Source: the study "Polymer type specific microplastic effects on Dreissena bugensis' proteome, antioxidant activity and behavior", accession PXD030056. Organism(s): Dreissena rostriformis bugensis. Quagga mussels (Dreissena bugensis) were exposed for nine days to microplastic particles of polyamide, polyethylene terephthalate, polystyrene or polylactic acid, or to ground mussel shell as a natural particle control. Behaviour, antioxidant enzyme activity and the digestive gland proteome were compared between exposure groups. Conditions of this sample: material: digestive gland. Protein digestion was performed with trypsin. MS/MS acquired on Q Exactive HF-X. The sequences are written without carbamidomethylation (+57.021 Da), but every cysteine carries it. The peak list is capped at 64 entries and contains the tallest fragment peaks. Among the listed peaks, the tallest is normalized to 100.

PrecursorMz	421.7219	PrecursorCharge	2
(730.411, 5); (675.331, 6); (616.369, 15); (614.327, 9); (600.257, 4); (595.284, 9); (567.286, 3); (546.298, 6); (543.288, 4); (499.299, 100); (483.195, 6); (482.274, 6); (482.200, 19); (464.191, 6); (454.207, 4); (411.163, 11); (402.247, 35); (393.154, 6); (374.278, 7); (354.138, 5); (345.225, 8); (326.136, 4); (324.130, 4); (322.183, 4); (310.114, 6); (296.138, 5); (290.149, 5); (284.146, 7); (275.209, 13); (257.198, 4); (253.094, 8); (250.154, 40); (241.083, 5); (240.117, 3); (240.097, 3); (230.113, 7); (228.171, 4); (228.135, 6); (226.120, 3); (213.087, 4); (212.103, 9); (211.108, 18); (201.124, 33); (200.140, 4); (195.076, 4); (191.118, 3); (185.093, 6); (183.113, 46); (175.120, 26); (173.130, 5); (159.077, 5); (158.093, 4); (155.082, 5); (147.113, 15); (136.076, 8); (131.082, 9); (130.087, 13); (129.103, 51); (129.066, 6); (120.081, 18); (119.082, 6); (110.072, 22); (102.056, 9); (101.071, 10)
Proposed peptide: EVDPGGLR (99%)
Mass error: -0.2 ppm
Backbone bonds with an ion: 5 of 7
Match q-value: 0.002
Protein match: dynamin GTPase (DPMN_149681, A0A9D4J4X5)
Precursor neutral mass: 841.429 Da
Fragment assignments:
- y5, 499.299
- y5^2, 250.154
- y4, 402.247
- a2, 201.124
- y1, 175.120
- b2-H2O, 211.108
- a1, 102.056
- y6, 614.327
- internal-PGG, 212.103
- y3, 345.225
- internal-GGL, 228.135
- y5-NH3, 482.274
- b3-H2O, 326.136
- y1-NH3, 158.093
Probably mixed in: TGHDALTQEQNLVKK (4+, m/z 421.23): y1 147.113, b2 159.077, y2 275.209, b3 296.138, y3 374.278, b4 411.163, b5 482.200, b6 595.284